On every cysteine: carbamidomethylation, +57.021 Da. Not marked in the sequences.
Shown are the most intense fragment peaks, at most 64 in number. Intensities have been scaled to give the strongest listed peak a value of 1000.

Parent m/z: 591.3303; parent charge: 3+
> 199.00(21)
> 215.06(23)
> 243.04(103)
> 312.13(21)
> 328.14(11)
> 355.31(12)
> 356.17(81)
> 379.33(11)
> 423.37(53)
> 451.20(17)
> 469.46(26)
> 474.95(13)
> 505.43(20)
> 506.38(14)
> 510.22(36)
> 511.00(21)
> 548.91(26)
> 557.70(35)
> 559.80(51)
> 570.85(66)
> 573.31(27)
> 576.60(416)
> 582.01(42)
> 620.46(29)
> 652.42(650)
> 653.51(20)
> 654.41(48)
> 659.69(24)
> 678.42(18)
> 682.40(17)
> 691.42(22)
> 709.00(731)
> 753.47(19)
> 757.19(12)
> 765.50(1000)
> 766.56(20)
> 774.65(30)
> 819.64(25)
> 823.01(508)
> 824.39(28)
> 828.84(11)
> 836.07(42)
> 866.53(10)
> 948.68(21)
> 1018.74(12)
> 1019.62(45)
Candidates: unidentified
Neutral mass: 1770.969 Da

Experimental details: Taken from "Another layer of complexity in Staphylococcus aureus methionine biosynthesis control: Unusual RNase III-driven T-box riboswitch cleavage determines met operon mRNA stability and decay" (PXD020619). Sample: Staphylococcus aureus subsp. aureus str. Newman. Conditions of this sample: strain: Newman; material: cells; medium: chemically defined medium without methionine; treatment: methionine addition after methionine deprivation; dose: 10 mM methionine. Protease: trypsin. Fragments were measured at unit resolution, so match them within 0.5 m/z.